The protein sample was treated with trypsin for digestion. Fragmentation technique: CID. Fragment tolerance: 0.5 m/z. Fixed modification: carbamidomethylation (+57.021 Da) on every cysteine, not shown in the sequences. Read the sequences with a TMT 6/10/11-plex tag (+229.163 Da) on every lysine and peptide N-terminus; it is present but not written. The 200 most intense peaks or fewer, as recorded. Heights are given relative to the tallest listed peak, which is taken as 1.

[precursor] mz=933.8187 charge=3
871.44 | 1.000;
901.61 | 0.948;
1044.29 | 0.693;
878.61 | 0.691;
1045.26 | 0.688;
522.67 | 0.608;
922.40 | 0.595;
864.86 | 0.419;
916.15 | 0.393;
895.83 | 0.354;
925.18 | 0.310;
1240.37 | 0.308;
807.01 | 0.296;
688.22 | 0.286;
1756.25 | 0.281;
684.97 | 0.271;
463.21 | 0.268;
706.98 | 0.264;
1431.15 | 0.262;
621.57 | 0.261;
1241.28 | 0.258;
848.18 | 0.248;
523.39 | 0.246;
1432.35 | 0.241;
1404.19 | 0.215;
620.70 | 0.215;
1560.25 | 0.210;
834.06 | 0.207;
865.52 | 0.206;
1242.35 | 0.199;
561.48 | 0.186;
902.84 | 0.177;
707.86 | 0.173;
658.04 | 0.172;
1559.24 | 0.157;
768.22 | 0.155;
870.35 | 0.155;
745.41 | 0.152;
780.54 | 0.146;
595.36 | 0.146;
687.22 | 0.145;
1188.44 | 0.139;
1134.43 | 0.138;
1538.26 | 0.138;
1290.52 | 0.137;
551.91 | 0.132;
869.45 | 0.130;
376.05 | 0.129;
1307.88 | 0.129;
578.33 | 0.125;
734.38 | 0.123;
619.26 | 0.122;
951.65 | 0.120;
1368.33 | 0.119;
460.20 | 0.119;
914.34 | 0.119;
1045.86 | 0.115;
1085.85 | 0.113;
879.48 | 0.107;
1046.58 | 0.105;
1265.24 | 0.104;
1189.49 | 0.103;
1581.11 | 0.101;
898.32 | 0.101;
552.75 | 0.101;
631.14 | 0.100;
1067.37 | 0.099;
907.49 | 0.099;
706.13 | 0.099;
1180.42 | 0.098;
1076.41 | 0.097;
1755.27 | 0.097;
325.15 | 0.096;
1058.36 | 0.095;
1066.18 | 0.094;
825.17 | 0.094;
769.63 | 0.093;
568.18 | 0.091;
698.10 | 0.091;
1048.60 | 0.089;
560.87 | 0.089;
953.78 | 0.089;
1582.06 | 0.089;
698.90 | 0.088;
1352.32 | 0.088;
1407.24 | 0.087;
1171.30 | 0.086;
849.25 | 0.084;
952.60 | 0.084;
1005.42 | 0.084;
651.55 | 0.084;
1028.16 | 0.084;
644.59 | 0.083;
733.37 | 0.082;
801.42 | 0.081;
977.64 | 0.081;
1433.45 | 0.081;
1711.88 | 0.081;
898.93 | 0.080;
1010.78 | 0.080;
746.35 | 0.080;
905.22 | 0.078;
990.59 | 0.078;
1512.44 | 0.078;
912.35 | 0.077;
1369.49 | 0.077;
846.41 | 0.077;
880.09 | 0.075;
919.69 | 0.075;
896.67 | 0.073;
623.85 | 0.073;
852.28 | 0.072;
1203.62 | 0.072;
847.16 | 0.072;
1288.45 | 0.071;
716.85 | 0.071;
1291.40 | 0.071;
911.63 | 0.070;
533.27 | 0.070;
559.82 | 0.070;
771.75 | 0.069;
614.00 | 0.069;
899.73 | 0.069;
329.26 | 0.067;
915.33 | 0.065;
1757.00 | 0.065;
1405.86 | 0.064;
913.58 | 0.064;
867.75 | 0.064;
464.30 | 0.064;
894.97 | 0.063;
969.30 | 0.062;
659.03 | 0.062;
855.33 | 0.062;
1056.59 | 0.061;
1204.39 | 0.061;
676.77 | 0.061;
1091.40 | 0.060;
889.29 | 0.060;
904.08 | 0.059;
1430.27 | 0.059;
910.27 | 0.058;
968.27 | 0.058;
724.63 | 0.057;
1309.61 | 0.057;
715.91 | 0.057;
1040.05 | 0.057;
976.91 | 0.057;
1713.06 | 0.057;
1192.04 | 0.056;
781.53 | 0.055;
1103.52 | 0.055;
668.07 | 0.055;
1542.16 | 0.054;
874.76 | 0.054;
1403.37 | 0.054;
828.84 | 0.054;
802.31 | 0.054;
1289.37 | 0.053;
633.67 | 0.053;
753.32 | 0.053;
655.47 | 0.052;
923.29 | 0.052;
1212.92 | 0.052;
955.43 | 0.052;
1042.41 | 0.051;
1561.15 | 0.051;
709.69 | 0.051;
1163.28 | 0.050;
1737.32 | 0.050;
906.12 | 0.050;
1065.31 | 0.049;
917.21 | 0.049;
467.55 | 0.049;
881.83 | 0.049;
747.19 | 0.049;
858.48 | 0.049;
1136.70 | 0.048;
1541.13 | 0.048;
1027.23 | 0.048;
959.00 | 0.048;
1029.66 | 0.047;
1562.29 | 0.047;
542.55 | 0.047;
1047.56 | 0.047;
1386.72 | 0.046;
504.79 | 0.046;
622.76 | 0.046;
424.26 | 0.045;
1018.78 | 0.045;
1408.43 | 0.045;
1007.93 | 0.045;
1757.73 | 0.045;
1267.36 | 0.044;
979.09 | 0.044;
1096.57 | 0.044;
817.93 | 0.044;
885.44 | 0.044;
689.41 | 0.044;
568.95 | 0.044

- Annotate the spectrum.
  871.44: y16^2
1044.29: y9
878.61: b16^2
522.67: y9^2
1240.37: y11
688.22: y5
684.97: y12^2
1241.28: y11 13C
848.18: b6
620.70: y11^2
745.41: y6
780.54: b14^2
1188.44: b10
869.45: b16-18^2
376.05: y1
734.38: y13^2
1189.49: b10 13C
631.14: y4
849.25: b6 13C
1028.16: b19^2
733.37: b5
977.64: b18^2
746.35: y6 13C
905.22: b7
846.41: y7
906.12: b7 13C
689.41: y5 13C

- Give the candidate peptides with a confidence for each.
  {"STDSLDGPGEGSVQPVPTTGGPGTK": "confident, 99%"}

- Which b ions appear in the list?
  b5, b6, b7, b10, b14, b16, b18 and b19.